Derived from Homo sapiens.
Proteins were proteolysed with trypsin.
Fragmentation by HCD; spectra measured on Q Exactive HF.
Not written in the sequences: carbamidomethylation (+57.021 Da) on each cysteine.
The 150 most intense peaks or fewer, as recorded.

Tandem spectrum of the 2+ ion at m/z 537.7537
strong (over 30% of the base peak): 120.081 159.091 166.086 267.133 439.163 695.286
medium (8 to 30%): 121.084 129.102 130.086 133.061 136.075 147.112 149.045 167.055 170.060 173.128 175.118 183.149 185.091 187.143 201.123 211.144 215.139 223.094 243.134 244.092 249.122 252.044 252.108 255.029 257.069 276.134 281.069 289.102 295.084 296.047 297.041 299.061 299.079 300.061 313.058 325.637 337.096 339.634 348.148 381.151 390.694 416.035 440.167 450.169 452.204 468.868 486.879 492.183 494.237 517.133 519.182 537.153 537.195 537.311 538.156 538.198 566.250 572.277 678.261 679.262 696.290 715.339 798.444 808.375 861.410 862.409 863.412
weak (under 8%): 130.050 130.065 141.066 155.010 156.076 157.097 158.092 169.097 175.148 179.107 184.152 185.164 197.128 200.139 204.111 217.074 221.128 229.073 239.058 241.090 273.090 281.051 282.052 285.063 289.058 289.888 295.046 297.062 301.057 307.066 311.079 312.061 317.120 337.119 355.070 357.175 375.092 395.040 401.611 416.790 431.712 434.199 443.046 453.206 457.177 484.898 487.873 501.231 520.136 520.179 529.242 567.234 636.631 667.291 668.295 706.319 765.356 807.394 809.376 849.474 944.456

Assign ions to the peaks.
120.08 (imm. F) | 121.08 (imm. F M+1) | 159.09 (imm. W) | 166.09 (y1) | 249.12 (y2-18) | 267.13 (y2) | 339.63 (b5-17(2+)) | 348.15 (b5(2+)) | 357.18 (NEI internal) | 381.15 (HNE internal) | 452.20 (b3) | 453.21 (b3 M+1) | 494.24 (HNEI internal) | 529.24 (precursor-17(2+)) | 566.25 (b4) | 667.29 (a5) | 668.30 (a5 M+1) | 678.26 (b5-17) | 679.26 (b5-17 M+1) | 695.29 (b5) | 696.29 (b5 M+1) | 808.38 (b6) | 809.38 (b6 M+1)

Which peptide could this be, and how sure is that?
{"WQHNEITF": "very high, 98%"}

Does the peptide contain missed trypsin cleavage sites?
No, none.

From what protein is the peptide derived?
Matrix metalloproteinase-14 (MMP14, P50281), residues 119 to 126.